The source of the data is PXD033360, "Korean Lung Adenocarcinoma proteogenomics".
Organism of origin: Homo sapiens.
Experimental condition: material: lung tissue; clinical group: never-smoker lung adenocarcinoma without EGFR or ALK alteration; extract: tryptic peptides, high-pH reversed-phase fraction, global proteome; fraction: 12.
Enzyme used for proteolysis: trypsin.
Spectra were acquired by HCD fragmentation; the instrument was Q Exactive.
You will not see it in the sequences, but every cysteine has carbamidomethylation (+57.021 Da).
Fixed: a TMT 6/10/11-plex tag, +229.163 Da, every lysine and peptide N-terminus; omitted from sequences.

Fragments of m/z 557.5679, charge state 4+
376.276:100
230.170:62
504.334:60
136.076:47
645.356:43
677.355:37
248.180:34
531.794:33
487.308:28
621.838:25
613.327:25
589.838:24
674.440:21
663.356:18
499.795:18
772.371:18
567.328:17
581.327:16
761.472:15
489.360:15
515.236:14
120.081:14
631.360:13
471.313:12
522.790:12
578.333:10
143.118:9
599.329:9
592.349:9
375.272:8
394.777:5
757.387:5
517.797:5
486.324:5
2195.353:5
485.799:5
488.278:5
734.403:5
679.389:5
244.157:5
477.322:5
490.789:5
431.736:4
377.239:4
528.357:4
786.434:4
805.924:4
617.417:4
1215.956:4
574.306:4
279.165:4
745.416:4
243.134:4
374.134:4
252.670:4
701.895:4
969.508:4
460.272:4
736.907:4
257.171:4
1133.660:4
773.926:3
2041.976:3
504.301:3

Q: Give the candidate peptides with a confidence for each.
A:
1. M(ox)RLESLSYQLSGLQK: firm

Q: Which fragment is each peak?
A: Imm-Y (136.076), tag ion (230.170), internal-LE (243.134), y2-NH3²⁺ (244.157), y2²⁺ (252.670), y1 (376.276), b5²⁺ (431.736), y2-H2O (486.324), y2-NH3 (487.308), b6²⁺ (488.278), y2 (504.334), b7-H2O²⁺ (522.790), b7²⁺ (531.794), b8²⁺ (613.327), y3 (617.417), y4 (674.440), b9²⁺ (677.355), y5 (761.472), b12²⁺ (805.924)

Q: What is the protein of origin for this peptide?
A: Lamin-B2 (LMNB2, Q03252), residues 312 to 326.

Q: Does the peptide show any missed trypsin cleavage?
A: The chain stayed uncut after R2, which makes 1.